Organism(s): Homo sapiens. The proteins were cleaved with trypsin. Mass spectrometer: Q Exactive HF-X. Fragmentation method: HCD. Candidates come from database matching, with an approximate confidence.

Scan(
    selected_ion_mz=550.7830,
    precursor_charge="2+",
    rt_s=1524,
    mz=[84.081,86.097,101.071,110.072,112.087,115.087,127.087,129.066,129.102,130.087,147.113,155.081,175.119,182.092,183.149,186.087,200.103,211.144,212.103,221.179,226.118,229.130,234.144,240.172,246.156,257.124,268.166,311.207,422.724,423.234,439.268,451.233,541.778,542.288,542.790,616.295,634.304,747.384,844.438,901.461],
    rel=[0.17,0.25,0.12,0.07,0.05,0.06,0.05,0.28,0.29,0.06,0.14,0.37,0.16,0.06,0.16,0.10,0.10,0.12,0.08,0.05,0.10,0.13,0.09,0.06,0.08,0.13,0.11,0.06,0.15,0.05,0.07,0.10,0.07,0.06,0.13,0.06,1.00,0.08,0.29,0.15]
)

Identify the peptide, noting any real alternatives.
AGAGPLPSSESK (high, 99%)

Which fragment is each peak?
84.081 -> imm. K-NH3; 86.097 -> imm. L/I; 101.071 -> a2+; 127.087 -> int GP-CO; 129.066 -> b2+; 129.102 -> y1-H2O+; 130.087 -> y1-NH3+; 147.113 -> y1+; 155.081 -> int GP; 182.092 -> b3-H2O+; 183.149 -> int PL-CO; 186.087 -> int GAG; 200.103 -> b3+; 211.144 -> int PL; 226.118 -> int AGP; 229.130 -> a4+; 234.144 -> y2+; 257.124 -> b4+; 268.166 -> int GPL; 422.724 -> y8++; 451.233 -> y9++; 541.778 -> prec-H2O++; 616.295 -> y6-H2O+; 634.304 -> y6+; 747.384 -> y7+; 844.438 -> y8+; 901.461 -> y9+

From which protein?
WD repeat-containing protein WRAP73 (WRAP73, Q9P2S5), residues 296 to 307.

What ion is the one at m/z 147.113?
m/z 147.113 is assigned as y1+, that is, the last residue (K), charge 1+.

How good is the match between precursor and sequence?
Error +0.4 ppm vs. calculated m/z 550.7828.

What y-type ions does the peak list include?
y1, y2, y6, y7, y8 and y9.